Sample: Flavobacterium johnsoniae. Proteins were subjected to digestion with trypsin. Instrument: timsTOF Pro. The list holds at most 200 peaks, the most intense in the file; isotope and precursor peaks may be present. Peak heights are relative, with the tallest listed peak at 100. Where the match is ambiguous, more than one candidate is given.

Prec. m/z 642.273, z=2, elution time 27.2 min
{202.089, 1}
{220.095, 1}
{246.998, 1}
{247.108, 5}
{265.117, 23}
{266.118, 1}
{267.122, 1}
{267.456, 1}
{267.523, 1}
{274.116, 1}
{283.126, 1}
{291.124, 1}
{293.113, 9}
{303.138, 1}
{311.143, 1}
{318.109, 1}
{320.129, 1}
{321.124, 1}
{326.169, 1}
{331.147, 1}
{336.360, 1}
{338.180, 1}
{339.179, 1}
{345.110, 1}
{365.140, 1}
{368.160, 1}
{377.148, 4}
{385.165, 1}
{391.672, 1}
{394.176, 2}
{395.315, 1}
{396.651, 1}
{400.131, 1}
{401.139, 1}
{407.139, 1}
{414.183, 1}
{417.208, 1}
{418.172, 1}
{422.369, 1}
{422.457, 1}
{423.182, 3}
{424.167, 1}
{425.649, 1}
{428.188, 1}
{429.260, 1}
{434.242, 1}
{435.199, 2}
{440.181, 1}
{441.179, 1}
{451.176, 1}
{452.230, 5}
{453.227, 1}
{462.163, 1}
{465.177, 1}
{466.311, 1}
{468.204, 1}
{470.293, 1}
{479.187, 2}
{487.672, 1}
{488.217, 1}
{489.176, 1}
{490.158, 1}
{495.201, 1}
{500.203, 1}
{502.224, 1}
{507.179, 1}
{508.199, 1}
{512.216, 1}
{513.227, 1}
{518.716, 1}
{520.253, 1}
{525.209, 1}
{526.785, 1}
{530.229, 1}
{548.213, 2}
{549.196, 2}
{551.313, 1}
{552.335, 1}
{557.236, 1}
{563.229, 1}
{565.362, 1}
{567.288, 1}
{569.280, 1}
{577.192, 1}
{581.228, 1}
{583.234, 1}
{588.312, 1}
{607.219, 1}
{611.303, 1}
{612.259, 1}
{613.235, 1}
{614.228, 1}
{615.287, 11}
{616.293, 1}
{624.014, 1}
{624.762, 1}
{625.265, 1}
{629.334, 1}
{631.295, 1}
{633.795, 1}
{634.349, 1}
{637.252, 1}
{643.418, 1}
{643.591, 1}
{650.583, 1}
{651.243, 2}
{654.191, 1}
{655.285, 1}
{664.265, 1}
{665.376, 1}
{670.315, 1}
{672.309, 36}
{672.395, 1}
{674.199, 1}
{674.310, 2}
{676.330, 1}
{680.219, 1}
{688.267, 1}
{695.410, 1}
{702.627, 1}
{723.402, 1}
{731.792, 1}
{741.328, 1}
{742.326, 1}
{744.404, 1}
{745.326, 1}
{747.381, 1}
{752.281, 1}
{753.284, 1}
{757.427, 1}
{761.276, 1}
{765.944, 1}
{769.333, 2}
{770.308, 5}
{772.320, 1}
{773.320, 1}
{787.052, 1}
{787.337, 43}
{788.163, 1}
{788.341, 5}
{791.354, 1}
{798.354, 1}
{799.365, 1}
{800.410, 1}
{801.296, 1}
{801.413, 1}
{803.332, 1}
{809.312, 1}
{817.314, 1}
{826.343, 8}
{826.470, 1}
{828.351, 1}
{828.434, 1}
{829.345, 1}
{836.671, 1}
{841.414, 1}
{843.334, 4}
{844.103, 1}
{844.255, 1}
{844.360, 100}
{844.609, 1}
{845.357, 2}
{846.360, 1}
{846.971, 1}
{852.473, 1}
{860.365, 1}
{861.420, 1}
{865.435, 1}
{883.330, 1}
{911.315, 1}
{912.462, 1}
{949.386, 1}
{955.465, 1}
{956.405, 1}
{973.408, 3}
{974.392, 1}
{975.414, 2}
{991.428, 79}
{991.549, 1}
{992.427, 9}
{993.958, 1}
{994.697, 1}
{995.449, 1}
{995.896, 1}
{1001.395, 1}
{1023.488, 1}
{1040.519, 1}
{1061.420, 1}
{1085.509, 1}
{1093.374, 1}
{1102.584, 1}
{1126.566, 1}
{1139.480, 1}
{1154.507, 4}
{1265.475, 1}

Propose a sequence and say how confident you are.
EYFGN[Deamidated]GYNYR, probability 0.99

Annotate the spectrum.
a2 at 265.117 | a2 isotope at 266.118 | b2 at 293.113 | y2 at 338.180 | internal-YFG at 368.160 | internal-FGN[Deamidated]G at 377.148 | y6^2+ at 394.176 | y3-NH3 at 435.199 | b3 at 440.181 | internal-YNY at 441.179 | y3 at 452.230 | b4-H2O at 479.187 | y4 at 615.287 | y4 isotope at 616.293 | b6-H2O at 651.243 | y5-NH3 at 655.285 | y5 at 672.309 | y6-NH3 at 770.308 | y6 at 787.337 | y6 isotope at 788.341 | y7 at 844.360 | y7 isotope at 845.357 | y7 2nd isotope at 846.360 | y8-NH3 at 974.392 | y8 at 991.428 | y8 isotope at 992.427 | y9 at 1154.507